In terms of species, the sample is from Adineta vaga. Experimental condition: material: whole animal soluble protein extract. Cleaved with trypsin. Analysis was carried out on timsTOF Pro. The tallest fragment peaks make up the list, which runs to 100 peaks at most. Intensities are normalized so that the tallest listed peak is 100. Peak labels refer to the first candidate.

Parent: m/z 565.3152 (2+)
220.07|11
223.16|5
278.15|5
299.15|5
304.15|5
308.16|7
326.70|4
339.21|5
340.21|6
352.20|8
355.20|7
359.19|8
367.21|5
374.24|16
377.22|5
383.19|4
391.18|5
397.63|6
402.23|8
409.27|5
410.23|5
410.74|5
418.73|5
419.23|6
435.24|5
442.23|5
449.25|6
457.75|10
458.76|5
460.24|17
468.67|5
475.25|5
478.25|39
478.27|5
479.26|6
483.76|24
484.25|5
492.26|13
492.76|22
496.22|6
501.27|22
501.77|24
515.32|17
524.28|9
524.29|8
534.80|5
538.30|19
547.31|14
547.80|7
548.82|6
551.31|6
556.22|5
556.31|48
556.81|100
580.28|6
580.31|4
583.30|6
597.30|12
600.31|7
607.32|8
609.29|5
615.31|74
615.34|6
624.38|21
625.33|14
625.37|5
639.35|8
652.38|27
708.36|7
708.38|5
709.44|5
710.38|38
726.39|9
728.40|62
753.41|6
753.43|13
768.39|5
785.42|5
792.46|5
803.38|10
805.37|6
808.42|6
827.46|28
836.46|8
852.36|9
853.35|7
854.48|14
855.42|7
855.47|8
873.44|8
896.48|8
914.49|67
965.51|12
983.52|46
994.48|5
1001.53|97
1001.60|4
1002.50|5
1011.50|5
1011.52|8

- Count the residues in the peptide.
  10 residues.

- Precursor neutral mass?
  In daltons, 1128.616, from (m/z − 1.00728) × 2.

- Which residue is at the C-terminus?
  Lysine, written K.

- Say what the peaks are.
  [(308.16, "y5²⁺"), (326.70, "b6²⁺"), (352.20, "int LHT"), (359.19, "y3-H2O"), (374.24, "a4"), (377.22, "b7²⁺"), (402.23, "b4"), (418.73, "b8-H2O²⁺"), (419.23, "b8-NH3²⁺"), (457.75, "y8²⁺"), (460.24, "y4-H2O"), (478.25, "y4"), (492.26, "b9²⁺"), (492.76, "y9-NH3²⁺"), (501.27, "y9²⁺"), (501.77, "y9²⁺ M+1"), (515.32, "b5"), (556.31, "prec-H2O²⁺"), (556.81, "prec-NH3²⁺"), (597.30, "y5-H2O"), (615.31, "y5"), (624.38, "a6"), (652.38, "b6"), (710.38, "y6-H2O"), (728.40, "y6"), (753.43, "b7"), (827.46, "y7"), (836.46, "b8-H2O"), (854.48, "b8"), (896.48, "y8-H2O"), (914.49, "y8"), (965.51, "b9-H2O"), (983.52, "b9"), (1001.53, "y9")]

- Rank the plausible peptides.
  1) KSSVLHTTEK, confident, 99%